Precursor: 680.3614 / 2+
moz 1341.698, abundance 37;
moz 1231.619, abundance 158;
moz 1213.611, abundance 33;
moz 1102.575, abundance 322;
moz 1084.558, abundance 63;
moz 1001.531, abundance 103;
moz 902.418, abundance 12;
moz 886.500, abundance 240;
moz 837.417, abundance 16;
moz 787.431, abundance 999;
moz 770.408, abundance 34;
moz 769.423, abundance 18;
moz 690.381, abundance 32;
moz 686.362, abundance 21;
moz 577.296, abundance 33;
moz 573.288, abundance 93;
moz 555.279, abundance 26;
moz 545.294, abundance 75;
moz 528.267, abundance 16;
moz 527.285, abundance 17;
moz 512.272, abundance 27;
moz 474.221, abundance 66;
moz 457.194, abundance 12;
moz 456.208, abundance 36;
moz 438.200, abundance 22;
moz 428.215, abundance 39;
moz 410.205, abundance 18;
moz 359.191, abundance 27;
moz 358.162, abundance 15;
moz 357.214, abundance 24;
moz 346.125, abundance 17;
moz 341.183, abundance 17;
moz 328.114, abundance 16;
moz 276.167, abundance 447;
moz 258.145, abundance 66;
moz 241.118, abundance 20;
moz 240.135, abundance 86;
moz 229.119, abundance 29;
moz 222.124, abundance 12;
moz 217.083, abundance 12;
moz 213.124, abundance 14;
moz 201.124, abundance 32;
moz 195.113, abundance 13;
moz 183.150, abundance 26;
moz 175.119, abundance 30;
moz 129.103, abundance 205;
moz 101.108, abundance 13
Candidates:
* KETDVPISVDTR [very strong]
Mods: none
Formula: C57H98N16O22
Monoisotopic mass: 1358.7042 Da
Precursor mass error: +3.0 ppm
Cleavages seen: 9 of 11
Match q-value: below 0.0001
From protein: dihydropteroate synthase (folP-B, A0A0B7GYE8)
Location: 91-102
Order taken from the database: S8-D10
Marked peaks:
moz 1341.698, abundance 37, ann none;
moz 1231.619, abundance 158, ann y11;
moz 1213.611, abundance 33, ann y11-H2O;
moz 1102.575, abundance 322, ann y10;
moz 1084.558, abundance 63, ann b10;
moz 1001.531, abundance 103, ann y9;
moz 902.418, abundance 12, ann none;
moz 886.500, abundance 240, ann y8;
moz 837.417, abundance 16, ann none;
moz 787.431, abundance 999, ann y7;
moz 770.408, abundance 34, ann y7-NH3;
moz 769.423, abundance 18, ann y7-H2O;
moz 690.381, abundance 32, ann y6;
moz 686.362, abundance 21, ann none;
moz 577.296, abundance 33, ann y5;
moz 573.288, abundance 93, ann b5;
moz 555.279, abundance 26, ann b5-H2O;
moz 545.294, abundance 75, ann a5;
moz 528.267, abundance 16, ann none;
moz 527.285, abundance 17, ann none;
moz 512.272, abundance 27, ann int. PISVD;
moz 474.221, abundance 66, ann b4;
moz 457.194, abundance 12, ann b4-NH3;
moz 456.208, abundance 36, ann b4-H2O;
moz 438.200, abundance 22, ann none;
moz 428.215, abundance 39, ann none;
moz 410.205, abundance 18, ann none;
moz 359.191, abundance 27, ann b3;
moz 358.162, abundance 15, ann none;
moz 357.214, abundance 24, ann none;
moz 346.125, abundance 17, ann int. ETD;
moz 341.183, abundance 17, ann b3-H2O;
moz 328.114, abundance 16, ann int. ETD-H2O;
moz 276.167, abundance 447, ann y2;
moz 258.145, abundance 66, ann b2;
moz 241.118, abundance 20, ann b2-NH3;
moz 240.135, abundance 86, ann b2-H2O;
moz 229.119, abundance 29, ann none;
moz 222.124, abundance 12, ann none;
moz 217.083, abundance 12, ann int. TD;
moz 213.124, abundance 14, ann none;
moz 201.124, abundance 32, ann int. IS;
moz 195.113, abundance 13, ann none;
moz 183.150, abundance 26, ann none;
moz 175.119, abundance 30, ann y1;
moz 129.103, abundance 205, ann none;
moz 101.108, abundance 13, ann a1

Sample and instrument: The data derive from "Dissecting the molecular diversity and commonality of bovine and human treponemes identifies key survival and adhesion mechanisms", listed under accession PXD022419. Sample conditions: organism: Treponema phagedenis; material: cell pellet. Cleaved with trypsin. Spectra were acquired on Q Exactive.